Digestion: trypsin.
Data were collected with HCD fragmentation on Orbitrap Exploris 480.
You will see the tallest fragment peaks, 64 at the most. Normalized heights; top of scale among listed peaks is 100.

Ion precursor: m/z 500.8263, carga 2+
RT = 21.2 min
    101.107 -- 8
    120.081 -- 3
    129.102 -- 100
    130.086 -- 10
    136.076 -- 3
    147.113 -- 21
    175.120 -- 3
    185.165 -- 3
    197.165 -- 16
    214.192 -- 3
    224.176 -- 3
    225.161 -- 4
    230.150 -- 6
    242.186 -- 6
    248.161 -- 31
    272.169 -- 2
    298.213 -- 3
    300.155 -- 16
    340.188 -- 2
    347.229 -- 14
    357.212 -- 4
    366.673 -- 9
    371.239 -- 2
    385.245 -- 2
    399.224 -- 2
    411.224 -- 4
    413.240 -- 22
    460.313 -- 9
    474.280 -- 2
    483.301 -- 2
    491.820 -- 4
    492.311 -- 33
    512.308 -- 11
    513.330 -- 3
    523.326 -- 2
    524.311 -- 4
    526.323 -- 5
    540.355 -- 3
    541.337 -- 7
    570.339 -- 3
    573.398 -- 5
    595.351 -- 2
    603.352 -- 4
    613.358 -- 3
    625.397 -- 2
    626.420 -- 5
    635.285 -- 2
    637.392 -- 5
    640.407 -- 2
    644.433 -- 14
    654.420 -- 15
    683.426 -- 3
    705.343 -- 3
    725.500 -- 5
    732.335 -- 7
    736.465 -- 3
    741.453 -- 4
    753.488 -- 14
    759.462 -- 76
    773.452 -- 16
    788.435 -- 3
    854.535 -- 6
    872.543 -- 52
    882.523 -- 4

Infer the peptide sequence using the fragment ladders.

Precursor m/z 500.8263 at 2+ works out to 999.638 Da neutral mass.

y ladder from the C-terminus, baseline water + proton = 19.018:
y1 147.113: +128.095 = K
y2 248.161: +101.048 = T
y3 347.229: +99.068 = V
y4 460.313: +113.084 = L/I
y5 573.398: +113.085 = L/I
y6 644.433: +71.035 = A
y7 759.462: +115.029 = D
y8 872.543: +113.081 = L/I
The last y ion falls 128.10 short of MH+, which corresponds to K

Start at 1.007 (a proton) and follow the b series from the N-terminus:
b2 242.186: +241.179 = a gap, perhaps K + L/I
b3 357.212: +115.026 = D
b5 541.337: +184.125 = a gap, perhaps A + L/I
b6 654.420: +113.083 = L/I
b7 753.488: +99.068 = V
b8 854.535: +101.047 = T
Last b ion to MH+ minus water: 128.10 = K

With a calculated mass of 999.633 Da, KIDALLVTK is the matched peptide. The steps do not tell L from I, so the letters chosen there are not shown by the ladders.

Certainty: confident, 99%
Assigned peaks: {"y1-H2O": 129.102, "y7": 759.462, "y8": 872.543, "parent-NH3 2+": 492.311, "y2": 248.161, "internal IDAL": 413.240, "y1": 147.113, "internal IDA": 300.155, "b6": 654.420, "b7": 753.488, "y3": 347.229, "y6": 644.433, "y1-NH3": 130.086, "y4": 460.313, "a1": 101.107, "b5": 541.337, "y2-H2O": 230.150, "b2": 242.186, "b8": 854.535, "b6-NH3": 637.392, "y5": 573.398, "y6-H2O": 626.420, "parent-H2O 2+": 491.820, "b3": 357.212, "b5-NH3": 524.311, "b2-NH3": 225.161, "b4-NH3": 411.224, "y7-H2O": 741.453, "a2": 214.192, "b2-H2O": 224.176, "b7-NH3": 736.465, "internal ALL": 298.213, "b3-NH3": 340.188, "b5-H2O": 523.326}